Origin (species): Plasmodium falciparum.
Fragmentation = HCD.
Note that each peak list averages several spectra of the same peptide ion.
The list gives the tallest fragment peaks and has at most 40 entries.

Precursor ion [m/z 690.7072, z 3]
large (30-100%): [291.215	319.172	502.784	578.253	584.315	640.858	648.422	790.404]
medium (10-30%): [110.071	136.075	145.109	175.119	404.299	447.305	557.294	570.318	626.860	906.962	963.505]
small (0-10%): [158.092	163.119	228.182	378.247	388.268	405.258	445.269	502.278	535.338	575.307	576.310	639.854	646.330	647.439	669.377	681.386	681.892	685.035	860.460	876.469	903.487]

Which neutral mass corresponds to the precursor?
2069.100 Da; that is (m/z − 1.00728) times 3.

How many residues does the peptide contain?
It has 17 residues.

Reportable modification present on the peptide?
Yes. On the peptide: an iTRAQ 4-plex tag on the N-terminus and an iTRAQ 4-plex tag on K6.

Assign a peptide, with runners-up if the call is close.
1) [+144.1021]-LTGSNK[+144.1021]DYIVIGSDSGR 99%

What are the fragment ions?
136.075 (imm(Y)), 145.109 (intact tag), 158.092 (y1-NH3), 175.119 (y1), 319.172 (y3), 388.268 (a3), 445.269 (b6++), 502.278 (int NK[+144.1021]D), 502.784 (b7++), 575.307 (b8-H2O++), 578.253 (y6), 584.315 (b8++), 640.858 (b9++), 681.386 (b10-H2O++), 681.892 (b10-H2O++ isotope), 685.035 (precursor-NH3+++), 790.404 (y8), 876.469 (b14++), 903.487 (y9), 906.962 (y16++)

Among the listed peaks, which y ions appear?
y1, y3, y6, y8, y9 and y16.

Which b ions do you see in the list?
b6, b7, b8, b9 and b14.

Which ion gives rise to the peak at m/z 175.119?
That peak, m/z 175.119, is y1: the last residue (R), charge 1+.